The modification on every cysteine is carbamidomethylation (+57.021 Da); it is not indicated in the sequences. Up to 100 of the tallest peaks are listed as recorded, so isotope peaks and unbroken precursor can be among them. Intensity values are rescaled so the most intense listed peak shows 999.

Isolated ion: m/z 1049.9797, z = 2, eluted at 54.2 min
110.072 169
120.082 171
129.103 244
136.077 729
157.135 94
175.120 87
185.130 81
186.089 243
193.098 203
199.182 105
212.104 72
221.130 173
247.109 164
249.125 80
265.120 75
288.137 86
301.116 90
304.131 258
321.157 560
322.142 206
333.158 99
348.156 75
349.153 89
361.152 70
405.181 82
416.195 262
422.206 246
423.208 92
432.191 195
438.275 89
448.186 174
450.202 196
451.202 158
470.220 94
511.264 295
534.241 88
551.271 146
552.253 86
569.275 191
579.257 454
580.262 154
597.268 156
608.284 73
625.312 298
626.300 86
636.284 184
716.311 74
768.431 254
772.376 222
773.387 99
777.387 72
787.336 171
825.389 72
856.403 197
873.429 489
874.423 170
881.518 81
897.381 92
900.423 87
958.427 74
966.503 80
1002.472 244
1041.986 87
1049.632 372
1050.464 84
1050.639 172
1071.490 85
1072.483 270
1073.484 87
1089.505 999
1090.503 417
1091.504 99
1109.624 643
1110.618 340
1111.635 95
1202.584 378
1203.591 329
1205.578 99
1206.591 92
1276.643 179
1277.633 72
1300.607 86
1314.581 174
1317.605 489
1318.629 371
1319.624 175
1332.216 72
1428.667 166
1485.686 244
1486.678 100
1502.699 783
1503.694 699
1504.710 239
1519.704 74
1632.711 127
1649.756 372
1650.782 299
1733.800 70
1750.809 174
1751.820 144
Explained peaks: H immonium 110.072, F immonium 120.082, Y immonium 136.077, b3 186.089, int(TF-CO) 221.130, int(YT-H2O) 247.109, int(TF) 249.125, int(YT) 265.120, int(GQD) 301.116, int(GYT-H2O) 304.131, a4 321.157, int(GYT) 322.142, int(FGQ) 333.158, b4 349.153, a5 422.206, a5 isotope 423.208, b5-H2O 432.191, int(FGQD) 448.186, b5 450.202, int(FNHA) 470.220, y5 511.264, a6 569.275, b6-H2O 579.257, b6-H2O isotope 580.262, b6 597.268, y6-NH3 608.284, y6 625.312, b7-H2O 636.284, y7 772.376, y15++ 825.389, y8-NH3 856.403, y8 873.429, b9 897.381, y9 1002.472, y10-H2O 1071.490, y10-NH3 1072.483, y10-NH3 isotope 1073.484, y10 1089.505, y10 isotope 1090.503, y10 2nd isotope 1091.504, y11 1202.584, y11 isotope 1203.591, y12-NH3 1300.607, y12 1317.605, y13-NH3 1428.667, y14-NH3 1485.686, y14-NH3 isotope 1486.678, y14 1502.699, y14 isotope 1503.694, y14 2nd isotope 1504.710, y15 1649.756, y16-NH3 1733.800, y16 1750.809, y16 isotope 1751.820
Candidates, best first:
#1 GAGYTFGQDISETFNHANGL (0.99)
Mods: none | Formula: C92H131N25O32 | Error: +2.7 ppm | Explained intensity: 66% | Residues the ladder does not order: G1-G3, G7-Q8, H16-L20

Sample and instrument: Sampled organism(s): Homo sapiens. For these spectra the fragmentation method was HCD.